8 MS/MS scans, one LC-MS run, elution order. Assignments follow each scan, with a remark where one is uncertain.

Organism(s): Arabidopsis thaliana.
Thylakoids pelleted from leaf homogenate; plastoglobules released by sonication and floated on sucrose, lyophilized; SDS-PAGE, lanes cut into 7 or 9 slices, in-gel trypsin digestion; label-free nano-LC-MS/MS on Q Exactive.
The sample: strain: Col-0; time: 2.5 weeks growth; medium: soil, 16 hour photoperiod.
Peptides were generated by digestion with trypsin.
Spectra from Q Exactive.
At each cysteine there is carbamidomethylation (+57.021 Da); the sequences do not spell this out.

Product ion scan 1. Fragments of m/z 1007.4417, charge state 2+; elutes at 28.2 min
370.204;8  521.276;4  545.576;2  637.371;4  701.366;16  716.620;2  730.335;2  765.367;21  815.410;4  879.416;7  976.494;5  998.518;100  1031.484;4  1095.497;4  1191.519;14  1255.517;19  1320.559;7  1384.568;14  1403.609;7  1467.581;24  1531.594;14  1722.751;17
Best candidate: VQAALM[Oxidation]ECSENPMNIM[Dioxidation]K
Est. probability: 20%
Competing matches: VQAALM[Oxidation]ECSENPM[Dioxidation]NIMK, probability 20%
Fragment matches (top candidate): 370.204 = b4 | 765.367 = y6 | 879.416 = y7 | 1095.497 = y9 | 1255.517 = y10 | 1384.568 = y11 | 1531.594 = y12 | 1722.751 = y15-CH4SO

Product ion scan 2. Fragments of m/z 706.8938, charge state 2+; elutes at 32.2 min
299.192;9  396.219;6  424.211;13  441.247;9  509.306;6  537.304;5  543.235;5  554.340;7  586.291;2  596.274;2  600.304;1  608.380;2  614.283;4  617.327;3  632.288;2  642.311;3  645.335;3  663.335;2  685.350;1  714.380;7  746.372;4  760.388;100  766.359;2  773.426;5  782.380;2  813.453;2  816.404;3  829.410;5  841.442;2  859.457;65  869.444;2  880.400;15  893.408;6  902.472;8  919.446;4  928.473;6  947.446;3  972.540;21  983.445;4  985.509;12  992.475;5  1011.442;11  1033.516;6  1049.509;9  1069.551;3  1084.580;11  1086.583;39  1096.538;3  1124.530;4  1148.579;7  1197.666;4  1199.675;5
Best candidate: AAALNIVPTS[Formyl]TGAAK
Est. probability: 20%
Competing matches: AAALNIVPT[Formyl]STGAAK, probability 10%; AAALNIVPTST[Formyl]GAAK, probability 10%
Fragment matches (top candidate): 441.247 = b5 | 537.304 = b6-NH3 | 663.335 = y7 | 760.388 = y8 | 841.442 = y9-H2O | 859.457 = y9 | 972.540 = y10 | 1069.551 = y11-NH3 | 1086.583 = y11 | 1199.675 = y12

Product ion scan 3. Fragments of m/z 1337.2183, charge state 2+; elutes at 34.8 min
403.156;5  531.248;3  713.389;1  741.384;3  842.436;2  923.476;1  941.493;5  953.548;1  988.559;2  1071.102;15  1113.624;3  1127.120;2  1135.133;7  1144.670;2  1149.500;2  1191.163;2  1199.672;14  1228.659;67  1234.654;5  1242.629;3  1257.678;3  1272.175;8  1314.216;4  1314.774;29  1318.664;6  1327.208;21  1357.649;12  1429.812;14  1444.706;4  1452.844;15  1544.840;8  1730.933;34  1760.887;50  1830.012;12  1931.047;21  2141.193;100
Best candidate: TGDEKPITVSVDDGIRPTTTLASLGK isolated at M+2
Est. probability: 90%
Fragment matches: 531.248 = b5 | 713.389 = a7 | 741.384 = b7 | 842.436 = b8 | 923.476 = b9-H2O | 941.493 = b9 | 988.559 = y10 | 1071.102 = y21++ | 1135.133 = y22++ | 1144.670 = y11 | 1191.163 = y23-NH3++ | 1199.672 = y23++ | 1234.654 = b24++ | 1242.629 = b12 | 1314.774 = y13 | 1327.208 = prec-H2O++ | 1357.649 = b13 | 1429.812 = y14 | 1544.840 = y15 | 1730.933 = y17 | 1830.012 = y18 | 1931.047 = y19 | 2141.193 = y21

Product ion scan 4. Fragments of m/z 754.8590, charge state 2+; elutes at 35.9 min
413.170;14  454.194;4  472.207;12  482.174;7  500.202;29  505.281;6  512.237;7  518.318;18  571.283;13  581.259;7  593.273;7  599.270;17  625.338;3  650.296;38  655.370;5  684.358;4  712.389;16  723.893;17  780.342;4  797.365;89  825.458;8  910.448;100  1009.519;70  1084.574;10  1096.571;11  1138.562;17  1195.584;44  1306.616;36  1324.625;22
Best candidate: SPT[Formyl]GEVIFGGETMR
Est. probability: 80%
Competing matches: S[Formyl]PTGEVIFGGETMR, probability 5%; [Formyl]-SPTGEVIFGGETMR, probability 5%
Fragment matches (top candidate): 413.170 = internal PT[Formyl]GE | 472.207 = a5 | 500.202 = b5 | 512.237 = internal PT[Formyl]GEV | 581.259 = b6-H2O | 593.273 = y5 | 599.270 = b6 | 650.296 = y6 | 780.342 = y7-NH3 | 797.365 = y7 | 910.448 = y8 | 1009.519 = y9 | 1138.562 = y10 | 1195.584 = y11 | 1306.616 = y12-H2O | 1324.625 = y12

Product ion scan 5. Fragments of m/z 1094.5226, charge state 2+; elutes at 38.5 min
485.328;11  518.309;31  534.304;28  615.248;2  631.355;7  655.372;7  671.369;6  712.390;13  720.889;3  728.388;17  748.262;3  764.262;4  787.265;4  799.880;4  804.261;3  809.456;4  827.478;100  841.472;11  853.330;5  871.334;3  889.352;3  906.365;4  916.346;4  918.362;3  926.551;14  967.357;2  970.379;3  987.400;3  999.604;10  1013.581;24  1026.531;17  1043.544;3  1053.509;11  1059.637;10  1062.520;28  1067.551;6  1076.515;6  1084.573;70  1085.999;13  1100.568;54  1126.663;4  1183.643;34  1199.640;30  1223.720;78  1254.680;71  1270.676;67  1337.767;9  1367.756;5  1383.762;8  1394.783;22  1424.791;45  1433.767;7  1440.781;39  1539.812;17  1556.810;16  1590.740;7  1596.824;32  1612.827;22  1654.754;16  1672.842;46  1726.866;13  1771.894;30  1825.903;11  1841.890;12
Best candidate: AGSMDNGDGIAVGW[Oxidation]LGHP[Oxidation]VFR
Est. probability: 50%
Competing matches: AGSMDNGDGIAVGW[Oxidation]LGH[Oxidation]PVFR, probability 15%; AGSM[Oxidation]DNGDGIAVGWLGHP[Oxidation]VFR, probability 5%
Fragment matches (top candidate): 534.304 = y4 | 671.369 = y5 | 712.390 = y13-NH3++ | 720.889 = y13++ | 728.388 = y6 | 748.262 = b8 | 787.265 = b9-H2O | 841.472 = y7 | 918.362 = b10 | 1026.531 = y8-NH3 | 1043.544 = y8 | 1085.999 = prec-NH3++ | 1100.568 = y9 | 1199.640 = y10 | 1270.676 = y11 | 1383.762 = y12 | 1440.781 = y13 | 1612.827 = y15 | 1654.754 = b17 | 1726.866 = y16 | 1841.890 = y17

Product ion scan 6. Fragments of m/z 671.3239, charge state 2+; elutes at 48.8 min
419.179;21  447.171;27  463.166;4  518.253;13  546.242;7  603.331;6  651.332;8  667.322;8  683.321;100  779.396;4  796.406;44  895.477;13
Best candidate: TSLPHM[Oxidation]LPTEEA
Est. probability: 25%
Competing matches: TSLPH[Oxidation]MLPTEEA, probability 10%; TSLP[Oxidation]HMLPTEEA, probability 5%
Fragment matches (top candidate): 546.242 = y5 | 683.321 = b6 | 796.406 = b7

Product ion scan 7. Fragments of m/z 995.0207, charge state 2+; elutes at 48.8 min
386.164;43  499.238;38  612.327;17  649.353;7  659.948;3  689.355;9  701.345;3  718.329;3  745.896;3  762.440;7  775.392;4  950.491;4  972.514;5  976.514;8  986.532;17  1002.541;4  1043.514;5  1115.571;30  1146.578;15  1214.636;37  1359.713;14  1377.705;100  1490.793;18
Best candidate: [Formyl]-LDELIYVESHLSNLSTK
Est. probability: 40%
Fragment matches: 499.238 = b4 | 612.327 = b5 | 649.353 = y6 | 689.355 = y12++ | 745.896 = y13++ | 762.440 = y7 | 775.392 = b6 | 986.532 = y9 | 1115.571 = y10 | 1214.636 = y11 | 1359.713 = y12-H2O | 1377.705 = y12 | 1490.793 = y13

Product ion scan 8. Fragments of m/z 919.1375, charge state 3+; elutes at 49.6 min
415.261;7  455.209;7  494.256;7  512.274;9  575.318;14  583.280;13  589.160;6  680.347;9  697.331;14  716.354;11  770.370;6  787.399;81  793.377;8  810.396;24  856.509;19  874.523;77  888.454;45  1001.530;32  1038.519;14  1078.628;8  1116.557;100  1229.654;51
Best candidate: ELVSTWPEDLQNLIDLTPDEAISR isolated at M+1
Est. probability: 90%
Fragment matches: 512.274 = b5-H2O | 575.318 = y5 | 583.280 = internal PEDLQ | 716.354 = b6 | 770.370 = y7-NH3 | 787.399 = y7 | 888.454 = y8 | 1001.530 = y9 | 1116.557 = y10 | 1229.654 = y11